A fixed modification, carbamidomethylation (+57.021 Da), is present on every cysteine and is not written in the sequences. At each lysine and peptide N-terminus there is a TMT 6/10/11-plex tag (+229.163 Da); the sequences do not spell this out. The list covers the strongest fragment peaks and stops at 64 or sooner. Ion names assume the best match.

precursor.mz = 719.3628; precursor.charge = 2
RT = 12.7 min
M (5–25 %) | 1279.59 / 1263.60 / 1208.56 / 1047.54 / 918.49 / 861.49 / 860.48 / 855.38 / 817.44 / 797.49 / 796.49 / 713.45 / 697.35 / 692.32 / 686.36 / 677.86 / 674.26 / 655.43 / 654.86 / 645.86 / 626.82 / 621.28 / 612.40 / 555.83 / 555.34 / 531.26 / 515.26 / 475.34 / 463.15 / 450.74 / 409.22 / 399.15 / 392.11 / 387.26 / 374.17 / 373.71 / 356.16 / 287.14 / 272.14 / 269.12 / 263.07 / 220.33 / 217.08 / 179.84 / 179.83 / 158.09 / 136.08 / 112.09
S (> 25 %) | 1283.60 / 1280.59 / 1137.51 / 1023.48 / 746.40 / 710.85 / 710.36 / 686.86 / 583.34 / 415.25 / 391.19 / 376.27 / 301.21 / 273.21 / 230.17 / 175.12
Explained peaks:
y1 +R: 175.12
y3 +SE: 391.19
y5 +TE: 621.28
y6 +A: 692.32
y7 +Y: 855.38
y9 +PA: 1023.48
y10 +N: 1137.51
b1 +A: 301.21
b2 +N: 415.25
b4 +PA: 583.34
b5 +Y: 746.40
b6 +A: 817.44
b7 +T: 918.49
b8 +E: 1047.54
b10 +SE: 1263.60
y1-17: 158.09
y2-17: 287.14
y3-17: 374.17
a1: 273.21
a2: 387.26
a4: 555.34
parent-18^2: 710.36
parent-17^2: 710.85
internal ES: 217.08
Imm-R-17: 112.09
Imm-Y: 136.08
tag ion: 230.17
Top hit: ANPAYATESER
Match confidence: very high, 99%
Other candidates: nothing close
Elemental formula: C58[13C]4H97N16[15N]O22
Mass error: +0.8 ppm
Intensity explained: 61%
Bond coverage: 8 of 10
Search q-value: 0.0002

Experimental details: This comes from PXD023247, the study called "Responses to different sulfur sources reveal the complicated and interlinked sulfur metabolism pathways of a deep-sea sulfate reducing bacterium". The sample was taken from Oceanidesulfovibrio marinus. Recorded for this sample: run type: fraction series; strain: CS1; material: cells. Protein cleavage by trypsin. Mass spectrometer Q Exactive Plus, fragmentation HCD.